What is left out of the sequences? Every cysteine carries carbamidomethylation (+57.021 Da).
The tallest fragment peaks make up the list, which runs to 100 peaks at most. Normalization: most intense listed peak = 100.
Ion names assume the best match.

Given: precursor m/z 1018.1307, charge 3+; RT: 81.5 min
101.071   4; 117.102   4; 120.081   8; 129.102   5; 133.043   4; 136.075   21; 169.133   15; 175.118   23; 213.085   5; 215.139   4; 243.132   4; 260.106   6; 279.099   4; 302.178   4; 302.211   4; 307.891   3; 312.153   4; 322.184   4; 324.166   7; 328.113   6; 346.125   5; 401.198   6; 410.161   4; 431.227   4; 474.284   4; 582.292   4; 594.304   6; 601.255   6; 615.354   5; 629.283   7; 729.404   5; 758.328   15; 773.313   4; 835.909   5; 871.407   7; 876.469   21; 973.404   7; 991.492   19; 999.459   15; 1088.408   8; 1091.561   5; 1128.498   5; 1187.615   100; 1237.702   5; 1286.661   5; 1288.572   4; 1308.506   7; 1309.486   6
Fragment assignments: 101.071 [imm(Q)] | 120.081 [b2-NH3++] | 136.075 [imm(Y)] | 175.118 [y1] | 215.139 [int TL] | 279.099 [int YD] | 312.153 [int PVD] | 328.113 [int DET-H2O] | 346.125 [int DET] | 594.304 [y11++] | 601.255 [b5] | 615.354 [y6] | 729.404 [y7] | 773.313 [b7] | 876.469 [y8] | 973.404 [b9] | 991.492 [y9] | 1088.408 [b10] | 1187.615 [y11] | 1286.661 [y12] | 1308.506 [b12]
Possible identities:
1. VRDDDGDEADGYDETLVPVDFNAAGQIR, probable
Modifications: none; Theoretical neutral mass: 3051.3694 Da; Precursor neutral mass: 3051.370 Da

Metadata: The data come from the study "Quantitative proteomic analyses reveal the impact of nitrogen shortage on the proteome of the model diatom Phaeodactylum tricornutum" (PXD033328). Species of origin: Phaeodactylum tricornutum. 20 µg protein stacked in NuPAGE gel, in-gel trypsin digestion, tip-based strong cation exchange into 4 fractions, C18 desalting; nanoLC (Reprosil C18, 140 min gradient) on Q Exactive HF, data-dependent MS/MS. Experimental condition: strain: Pt1 CCMP2561; material: cells; time: 7 days. Protease used: trypsin. Note that the data were acquired on Q Exactive HF with HCD fragmentation.